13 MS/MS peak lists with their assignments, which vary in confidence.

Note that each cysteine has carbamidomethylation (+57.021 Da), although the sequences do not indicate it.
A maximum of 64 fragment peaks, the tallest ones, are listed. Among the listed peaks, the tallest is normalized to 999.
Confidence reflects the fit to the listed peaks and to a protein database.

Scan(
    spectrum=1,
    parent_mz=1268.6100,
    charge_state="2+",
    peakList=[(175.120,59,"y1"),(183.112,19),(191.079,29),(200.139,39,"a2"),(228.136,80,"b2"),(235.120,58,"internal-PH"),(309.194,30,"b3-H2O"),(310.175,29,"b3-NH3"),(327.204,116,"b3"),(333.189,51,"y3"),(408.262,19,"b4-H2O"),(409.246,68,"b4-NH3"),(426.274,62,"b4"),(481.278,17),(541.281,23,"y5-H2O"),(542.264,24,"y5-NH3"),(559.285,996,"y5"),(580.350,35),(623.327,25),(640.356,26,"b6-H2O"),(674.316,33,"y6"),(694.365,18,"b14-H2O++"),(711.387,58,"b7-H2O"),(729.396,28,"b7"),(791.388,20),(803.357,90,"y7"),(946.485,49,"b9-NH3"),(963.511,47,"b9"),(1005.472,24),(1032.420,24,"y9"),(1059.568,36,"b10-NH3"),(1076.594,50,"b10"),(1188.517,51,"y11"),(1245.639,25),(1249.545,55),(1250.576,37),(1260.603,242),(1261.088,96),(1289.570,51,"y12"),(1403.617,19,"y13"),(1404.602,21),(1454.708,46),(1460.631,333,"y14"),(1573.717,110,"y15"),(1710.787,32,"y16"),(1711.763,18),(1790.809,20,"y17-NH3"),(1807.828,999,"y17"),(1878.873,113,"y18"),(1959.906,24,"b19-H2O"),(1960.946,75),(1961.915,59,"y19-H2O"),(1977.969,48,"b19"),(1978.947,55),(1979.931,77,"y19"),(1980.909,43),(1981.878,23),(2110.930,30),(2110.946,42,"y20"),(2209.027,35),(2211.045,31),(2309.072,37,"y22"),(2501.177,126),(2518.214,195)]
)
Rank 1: QVVVMTAPHIGNTGVNDEDPESAR
Conf.: very high, 99%
Matched intensity: 76%
Backbone bonds with an ion: 18 of 23
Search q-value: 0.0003
Species: Streptomyces rimosus

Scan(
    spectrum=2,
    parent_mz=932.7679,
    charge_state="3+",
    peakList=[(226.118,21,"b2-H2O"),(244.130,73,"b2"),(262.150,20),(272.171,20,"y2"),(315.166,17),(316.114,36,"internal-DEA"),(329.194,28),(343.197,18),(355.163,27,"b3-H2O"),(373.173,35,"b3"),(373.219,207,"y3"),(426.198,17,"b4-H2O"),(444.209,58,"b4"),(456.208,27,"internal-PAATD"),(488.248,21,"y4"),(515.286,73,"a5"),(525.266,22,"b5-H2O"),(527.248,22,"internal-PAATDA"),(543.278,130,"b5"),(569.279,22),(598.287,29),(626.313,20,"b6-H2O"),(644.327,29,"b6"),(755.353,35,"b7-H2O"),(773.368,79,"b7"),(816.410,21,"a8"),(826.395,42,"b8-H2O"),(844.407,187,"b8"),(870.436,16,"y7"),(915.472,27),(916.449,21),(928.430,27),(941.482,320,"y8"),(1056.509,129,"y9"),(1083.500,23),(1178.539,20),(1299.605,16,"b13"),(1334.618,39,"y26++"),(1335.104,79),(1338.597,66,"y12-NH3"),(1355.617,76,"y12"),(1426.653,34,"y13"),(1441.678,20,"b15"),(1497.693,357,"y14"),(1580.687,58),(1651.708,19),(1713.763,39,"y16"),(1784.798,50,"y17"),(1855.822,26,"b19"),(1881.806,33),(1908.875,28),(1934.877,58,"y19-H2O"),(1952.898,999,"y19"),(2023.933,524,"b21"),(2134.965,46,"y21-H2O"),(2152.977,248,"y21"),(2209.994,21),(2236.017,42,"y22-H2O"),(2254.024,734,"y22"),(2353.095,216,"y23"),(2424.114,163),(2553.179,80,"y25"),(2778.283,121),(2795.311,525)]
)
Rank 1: KDEAVTEAPAATDAAPSDDAPREDTPR
Conf.: very high, 99%
Matched intensity: 80%
Backbone bonds with an ion: 20 of 26
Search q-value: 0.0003
Species: Streptomyces rimosus

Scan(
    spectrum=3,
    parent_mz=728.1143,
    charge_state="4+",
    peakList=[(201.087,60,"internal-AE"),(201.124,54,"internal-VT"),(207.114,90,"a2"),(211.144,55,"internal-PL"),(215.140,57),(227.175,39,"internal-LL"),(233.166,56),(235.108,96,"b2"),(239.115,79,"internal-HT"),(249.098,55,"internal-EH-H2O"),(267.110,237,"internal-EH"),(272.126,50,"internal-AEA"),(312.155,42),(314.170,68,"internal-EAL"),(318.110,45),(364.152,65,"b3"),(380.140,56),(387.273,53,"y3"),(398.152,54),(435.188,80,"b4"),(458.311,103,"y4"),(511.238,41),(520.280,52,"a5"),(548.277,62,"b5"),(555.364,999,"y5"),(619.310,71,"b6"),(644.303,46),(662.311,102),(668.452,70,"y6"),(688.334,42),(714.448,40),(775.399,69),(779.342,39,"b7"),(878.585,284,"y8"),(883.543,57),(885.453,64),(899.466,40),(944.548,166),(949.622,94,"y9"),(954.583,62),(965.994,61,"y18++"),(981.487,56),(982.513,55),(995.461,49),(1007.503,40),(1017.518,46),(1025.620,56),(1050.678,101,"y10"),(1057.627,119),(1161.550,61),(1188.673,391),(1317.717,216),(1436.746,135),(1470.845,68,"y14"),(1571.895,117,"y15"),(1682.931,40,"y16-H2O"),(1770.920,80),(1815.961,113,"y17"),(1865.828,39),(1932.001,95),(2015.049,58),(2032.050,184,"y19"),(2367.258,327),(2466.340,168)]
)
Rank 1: YAEALACVTDDETGPEHTAPLLPALVR
Conf.: very high, 99%
Matched intensity: 54%
Backbone bonds with an ion: 18 of 26
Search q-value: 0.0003
Species: Streptomyces rimosus

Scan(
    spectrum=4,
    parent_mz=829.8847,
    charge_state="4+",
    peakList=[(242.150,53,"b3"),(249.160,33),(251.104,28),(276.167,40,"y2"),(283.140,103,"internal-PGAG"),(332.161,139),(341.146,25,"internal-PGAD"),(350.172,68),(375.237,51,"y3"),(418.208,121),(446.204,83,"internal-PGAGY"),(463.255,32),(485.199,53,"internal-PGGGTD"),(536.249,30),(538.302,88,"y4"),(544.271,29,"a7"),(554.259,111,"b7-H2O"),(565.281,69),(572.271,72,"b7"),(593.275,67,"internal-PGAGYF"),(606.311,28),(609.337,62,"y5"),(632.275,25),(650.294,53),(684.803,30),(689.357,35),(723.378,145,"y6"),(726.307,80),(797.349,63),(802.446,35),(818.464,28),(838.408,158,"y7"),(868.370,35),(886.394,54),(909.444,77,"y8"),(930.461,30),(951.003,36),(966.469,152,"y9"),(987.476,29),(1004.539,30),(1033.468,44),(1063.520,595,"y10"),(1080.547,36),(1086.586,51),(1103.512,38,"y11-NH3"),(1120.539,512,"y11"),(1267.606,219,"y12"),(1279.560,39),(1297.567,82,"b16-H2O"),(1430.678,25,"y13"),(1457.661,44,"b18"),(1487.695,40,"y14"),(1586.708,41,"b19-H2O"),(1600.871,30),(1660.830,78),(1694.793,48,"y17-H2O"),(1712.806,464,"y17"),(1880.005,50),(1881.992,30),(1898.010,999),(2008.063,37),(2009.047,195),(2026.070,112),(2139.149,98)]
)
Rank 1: GLADGGTPGGGTDTGTAAFPGAGYFGPGADNAYVTR
Conf.: high, 90%
Matched intensity: 54%
Backbone bonds with an ion: 17 of 35
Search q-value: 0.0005
Species: Streptomyces rimosus

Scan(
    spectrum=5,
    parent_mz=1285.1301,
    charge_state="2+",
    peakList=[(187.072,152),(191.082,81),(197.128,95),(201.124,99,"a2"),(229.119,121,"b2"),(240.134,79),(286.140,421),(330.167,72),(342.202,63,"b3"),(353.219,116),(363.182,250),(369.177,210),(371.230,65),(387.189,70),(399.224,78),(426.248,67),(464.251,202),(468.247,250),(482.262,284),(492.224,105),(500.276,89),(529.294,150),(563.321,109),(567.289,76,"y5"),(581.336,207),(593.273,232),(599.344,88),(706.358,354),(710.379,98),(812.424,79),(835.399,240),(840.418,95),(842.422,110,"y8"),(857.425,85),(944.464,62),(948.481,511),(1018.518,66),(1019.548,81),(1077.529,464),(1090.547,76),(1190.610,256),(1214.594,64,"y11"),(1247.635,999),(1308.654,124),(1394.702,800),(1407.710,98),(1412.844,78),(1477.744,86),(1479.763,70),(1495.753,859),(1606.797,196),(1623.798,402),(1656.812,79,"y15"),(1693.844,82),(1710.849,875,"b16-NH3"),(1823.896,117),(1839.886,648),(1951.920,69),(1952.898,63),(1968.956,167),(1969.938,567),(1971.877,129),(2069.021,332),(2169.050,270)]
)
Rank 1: DLLLDSGAQAEEIMQLGFAGSTFR
Conf.: high, 90%
Matched intensity: 11%
Backbone bonds with an ion: 6 of 23
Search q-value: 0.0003
Species: Streptomyces rimosus

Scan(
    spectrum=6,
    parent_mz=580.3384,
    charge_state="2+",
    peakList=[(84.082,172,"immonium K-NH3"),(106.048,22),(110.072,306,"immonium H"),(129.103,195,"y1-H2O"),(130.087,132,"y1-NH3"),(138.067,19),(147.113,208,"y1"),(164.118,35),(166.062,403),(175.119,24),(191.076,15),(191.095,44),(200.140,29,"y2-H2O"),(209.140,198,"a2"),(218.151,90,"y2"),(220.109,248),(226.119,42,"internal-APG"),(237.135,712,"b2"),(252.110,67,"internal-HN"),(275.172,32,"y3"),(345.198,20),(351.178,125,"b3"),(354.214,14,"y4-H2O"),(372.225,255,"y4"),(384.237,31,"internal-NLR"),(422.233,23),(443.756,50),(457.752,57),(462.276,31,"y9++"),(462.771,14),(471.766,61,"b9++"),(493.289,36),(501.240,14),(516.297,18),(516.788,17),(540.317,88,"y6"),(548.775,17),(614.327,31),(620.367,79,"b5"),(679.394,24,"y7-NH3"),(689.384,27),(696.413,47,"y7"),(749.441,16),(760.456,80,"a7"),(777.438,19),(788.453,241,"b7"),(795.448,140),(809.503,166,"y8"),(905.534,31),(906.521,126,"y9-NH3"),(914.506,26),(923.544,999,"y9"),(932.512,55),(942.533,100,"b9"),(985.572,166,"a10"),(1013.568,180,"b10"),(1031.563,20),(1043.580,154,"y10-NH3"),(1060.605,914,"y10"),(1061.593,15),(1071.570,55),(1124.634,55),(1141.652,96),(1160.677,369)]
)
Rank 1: VHNLRPAPGAK
Conf.: very high, 99%
Matched intensity: 75%
Backbone bonds with an ion: 9 of 10
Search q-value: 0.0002
Species: Streptomyces rimosus

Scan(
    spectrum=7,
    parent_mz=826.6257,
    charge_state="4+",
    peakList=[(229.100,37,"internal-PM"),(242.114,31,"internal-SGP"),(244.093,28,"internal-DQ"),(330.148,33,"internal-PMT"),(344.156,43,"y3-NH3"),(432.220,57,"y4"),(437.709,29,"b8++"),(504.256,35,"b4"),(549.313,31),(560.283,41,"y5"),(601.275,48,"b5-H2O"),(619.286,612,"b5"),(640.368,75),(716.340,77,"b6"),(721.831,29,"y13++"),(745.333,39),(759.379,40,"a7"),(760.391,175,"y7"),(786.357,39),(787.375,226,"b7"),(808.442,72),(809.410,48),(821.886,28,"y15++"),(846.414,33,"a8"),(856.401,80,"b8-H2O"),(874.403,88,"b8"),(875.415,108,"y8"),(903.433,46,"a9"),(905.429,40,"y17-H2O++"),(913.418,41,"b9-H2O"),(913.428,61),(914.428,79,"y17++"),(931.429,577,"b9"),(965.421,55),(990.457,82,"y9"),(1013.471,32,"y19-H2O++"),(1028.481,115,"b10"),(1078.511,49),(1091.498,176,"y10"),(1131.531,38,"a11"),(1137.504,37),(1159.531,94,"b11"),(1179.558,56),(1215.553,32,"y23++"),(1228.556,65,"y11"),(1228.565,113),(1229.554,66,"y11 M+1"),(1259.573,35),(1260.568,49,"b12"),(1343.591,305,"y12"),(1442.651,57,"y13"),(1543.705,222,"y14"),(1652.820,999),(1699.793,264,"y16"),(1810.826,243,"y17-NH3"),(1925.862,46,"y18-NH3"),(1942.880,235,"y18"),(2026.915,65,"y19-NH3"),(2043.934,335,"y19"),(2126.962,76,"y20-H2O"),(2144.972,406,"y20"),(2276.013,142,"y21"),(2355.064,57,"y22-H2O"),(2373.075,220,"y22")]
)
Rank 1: FRAEDPASGPMTTDQGVTVDHTDDSLQAGER
Conf.: very high, 99%
Matched intensity: 78%
Backbone bonds with an ion: 23 of 30
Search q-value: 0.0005
Species: Streptomyces rimosus

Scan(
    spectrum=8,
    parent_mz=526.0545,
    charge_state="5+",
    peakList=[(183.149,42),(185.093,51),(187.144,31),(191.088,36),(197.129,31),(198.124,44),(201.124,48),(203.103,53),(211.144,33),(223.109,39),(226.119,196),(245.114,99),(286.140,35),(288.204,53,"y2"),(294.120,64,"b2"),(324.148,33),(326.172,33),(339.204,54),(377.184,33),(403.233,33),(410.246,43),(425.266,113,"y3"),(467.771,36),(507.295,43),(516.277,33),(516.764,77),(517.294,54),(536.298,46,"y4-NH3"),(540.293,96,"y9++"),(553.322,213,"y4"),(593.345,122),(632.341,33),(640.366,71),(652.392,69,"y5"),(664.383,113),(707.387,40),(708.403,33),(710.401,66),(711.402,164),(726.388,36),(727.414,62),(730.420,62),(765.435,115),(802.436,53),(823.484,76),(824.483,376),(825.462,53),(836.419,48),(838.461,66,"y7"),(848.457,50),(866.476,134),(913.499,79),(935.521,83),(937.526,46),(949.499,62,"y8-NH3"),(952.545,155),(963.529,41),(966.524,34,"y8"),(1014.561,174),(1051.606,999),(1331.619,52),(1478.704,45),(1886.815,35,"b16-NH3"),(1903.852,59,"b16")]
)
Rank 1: (+42.01)-NHPLDAAHHHCQSLQDAVQHLR
Conf.: high, 90%
Matched intensity: 17%
Backbone bonds with an ion: 9 of 21
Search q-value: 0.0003
Species: Streptomyces rimosus

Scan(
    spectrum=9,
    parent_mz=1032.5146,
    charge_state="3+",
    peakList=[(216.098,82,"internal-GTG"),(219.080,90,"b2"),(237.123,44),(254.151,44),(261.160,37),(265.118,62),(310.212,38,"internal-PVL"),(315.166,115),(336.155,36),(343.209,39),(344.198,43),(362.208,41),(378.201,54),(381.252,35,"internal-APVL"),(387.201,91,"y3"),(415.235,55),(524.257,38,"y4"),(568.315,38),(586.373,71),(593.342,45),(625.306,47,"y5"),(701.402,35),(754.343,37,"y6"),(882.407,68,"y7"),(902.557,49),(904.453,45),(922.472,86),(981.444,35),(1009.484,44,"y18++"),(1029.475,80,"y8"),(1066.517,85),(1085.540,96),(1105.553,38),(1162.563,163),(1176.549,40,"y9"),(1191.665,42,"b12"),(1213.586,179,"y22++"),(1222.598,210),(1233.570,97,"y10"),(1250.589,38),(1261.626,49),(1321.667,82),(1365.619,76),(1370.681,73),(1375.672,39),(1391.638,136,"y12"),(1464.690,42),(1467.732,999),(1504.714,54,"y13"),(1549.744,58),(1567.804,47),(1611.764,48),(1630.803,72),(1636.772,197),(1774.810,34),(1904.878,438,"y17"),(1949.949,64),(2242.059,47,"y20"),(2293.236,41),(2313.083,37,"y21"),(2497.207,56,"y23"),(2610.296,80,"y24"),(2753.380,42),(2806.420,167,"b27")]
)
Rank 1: SMAPVLALASHIPSSEIGTGFFQETHPDR
Conf.: very high, 99%
Matched intensity: 36%
Backbone bonds with an ion: 19 of 28
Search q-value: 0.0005
Species: Streptomyces rimosus

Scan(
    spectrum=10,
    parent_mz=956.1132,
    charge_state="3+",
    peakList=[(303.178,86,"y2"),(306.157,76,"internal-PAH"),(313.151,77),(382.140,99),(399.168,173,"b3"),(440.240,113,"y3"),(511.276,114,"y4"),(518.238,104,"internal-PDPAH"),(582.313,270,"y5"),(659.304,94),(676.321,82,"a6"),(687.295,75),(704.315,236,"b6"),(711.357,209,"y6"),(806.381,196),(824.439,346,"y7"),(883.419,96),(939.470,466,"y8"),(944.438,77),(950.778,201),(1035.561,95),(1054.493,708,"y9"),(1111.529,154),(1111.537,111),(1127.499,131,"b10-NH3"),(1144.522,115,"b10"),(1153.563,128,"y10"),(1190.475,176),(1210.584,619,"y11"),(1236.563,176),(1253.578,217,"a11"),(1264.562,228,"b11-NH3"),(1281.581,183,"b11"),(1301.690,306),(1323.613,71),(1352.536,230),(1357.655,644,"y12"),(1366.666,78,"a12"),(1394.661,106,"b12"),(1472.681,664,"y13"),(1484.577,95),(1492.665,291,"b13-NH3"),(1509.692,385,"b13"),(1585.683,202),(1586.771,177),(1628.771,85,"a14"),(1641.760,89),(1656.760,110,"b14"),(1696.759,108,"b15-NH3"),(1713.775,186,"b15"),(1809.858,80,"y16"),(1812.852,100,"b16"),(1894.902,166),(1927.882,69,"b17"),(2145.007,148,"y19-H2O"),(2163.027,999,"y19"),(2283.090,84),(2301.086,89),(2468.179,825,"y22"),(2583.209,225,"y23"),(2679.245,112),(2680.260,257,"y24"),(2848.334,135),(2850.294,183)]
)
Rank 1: WPDPAHPQQSHLDFGVDDLEAAHQR
Conf.: very high, 99%
Matched intensity: 74%
Backbone bonds with an ion: 19 of 24
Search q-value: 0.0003
Species: Streptomyces rimosus

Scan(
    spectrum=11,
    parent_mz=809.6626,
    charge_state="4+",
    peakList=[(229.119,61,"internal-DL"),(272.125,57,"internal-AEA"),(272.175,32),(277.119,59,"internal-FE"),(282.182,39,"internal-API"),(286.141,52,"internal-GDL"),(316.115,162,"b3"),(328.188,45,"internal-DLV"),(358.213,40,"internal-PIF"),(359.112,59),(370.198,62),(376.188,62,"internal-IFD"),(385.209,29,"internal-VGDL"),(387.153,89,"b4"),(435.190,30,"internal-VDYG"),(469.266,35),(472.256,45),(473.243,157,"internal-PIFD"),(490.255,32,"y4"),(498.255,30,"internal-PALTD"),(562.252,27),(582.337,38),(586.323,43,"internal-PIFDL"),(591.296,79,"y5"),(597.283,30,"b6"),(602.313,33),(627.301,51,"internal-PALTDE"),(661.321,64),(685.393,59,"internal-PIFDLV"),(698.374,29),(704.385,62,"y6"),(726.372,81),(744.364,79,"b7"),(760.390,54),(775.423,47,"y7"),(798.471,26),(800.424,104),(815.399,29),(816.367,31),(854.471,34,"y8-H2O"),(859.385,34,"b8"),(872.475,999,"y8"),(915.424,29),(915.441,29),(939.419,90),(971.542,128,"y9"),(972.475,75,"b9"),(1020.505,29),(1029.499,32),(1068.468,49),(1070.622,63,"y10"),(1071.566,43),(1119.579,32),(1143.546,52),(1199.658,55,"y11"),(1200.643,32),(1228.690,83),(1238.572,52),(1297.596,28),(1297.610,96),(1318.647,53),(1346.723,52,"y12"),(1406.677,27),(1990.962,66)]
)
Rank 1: DAEAPIFDLVDYGVVGDLFEVVPALTDEVK
Conf.: very high, 99%
Matched intensity: 64%
Backbone bonds with an ion: 15 of 29
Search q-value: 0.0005
Species: Streptomyces rimosus

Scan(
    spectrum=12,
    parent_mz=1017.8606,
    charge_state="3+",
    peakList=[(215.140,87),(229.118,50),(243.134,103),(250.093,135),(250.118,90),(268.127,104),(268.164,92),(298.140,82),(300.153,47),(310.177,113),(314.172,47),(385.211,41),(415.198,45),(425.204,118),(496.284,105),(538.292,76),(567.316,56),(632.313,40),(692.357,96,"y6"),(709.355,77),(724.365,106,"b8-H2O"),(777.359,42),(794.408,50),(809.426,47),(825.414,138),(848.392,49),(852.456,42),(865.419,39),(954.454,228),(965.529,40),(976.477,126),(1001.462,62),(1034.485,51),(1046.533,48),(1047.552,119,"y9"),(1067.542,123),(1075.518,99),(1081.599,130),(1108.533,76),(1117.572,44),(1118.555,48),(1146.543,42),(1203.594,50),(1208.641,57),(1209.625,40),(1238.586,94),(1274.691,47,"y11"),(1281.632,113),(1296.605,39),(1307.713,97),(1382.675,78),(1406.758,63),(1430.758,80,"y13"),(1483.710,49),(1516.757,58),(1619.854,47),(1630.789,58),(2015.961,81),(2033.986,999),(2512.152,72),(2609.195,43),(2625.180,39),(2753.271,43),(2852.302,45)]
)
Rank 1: TNPGVTATFFEALSNAGVNIELISTSEIR
Conf.: low, 60%

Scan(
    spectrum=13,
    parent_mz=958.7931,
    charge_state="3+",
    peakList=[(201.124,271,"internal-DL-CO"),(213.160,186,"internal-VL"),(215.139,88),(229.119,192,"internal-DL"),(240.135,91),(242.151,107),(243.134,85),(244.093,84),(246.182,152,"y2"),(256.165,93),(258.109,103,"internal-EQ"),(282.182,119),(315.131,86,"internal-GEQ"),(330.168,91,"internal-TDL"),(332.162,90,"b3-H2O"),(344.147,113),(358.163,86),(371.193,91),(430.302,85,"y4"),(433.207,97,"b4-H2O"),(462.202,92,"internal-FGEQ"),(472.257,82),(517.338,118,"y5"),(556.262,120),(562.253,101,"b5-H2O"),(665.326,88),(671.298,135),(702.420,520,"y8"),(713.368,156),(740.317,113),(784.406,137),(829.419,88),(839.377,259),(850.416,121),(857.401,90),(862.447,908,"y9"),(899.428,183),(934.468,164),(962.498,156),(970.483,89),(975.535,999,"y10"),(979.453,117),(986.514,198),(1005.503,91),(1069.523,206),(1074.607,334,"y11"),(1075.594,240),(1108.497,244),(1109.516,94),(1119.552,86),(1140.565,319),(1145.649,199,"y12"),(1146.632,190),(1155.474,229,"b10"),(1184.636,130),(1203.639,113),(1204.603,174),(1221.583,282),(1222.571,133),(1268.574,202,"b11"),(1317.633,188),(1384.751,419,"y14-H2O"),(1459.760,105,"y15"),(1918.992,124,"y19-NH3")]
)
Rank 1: TTFTEETETDLFGEQAVLCGGASALVK
Conf.: high, 90%
Matched intensity: 50%
Backbone bonds with an ion: 11 of 26
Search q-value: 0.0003
Species: Streptomyces rimosus

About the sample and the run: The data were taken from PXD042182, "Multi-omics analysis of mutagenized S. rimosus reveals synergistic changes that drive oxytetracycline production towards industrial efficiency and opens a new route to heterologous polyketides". The sample under study is from Streptomyces rimosus subsp. rimosus. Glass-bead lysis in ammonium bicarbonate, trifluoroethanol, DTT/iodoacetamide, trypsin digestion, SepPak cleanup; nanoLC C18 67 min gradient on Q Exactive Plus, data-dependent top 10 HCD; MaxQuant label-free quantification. Digestion was done with trypsin. Fragment m/z values are singly charged equivalents where a charge could be assigned, and as recorded otherwise.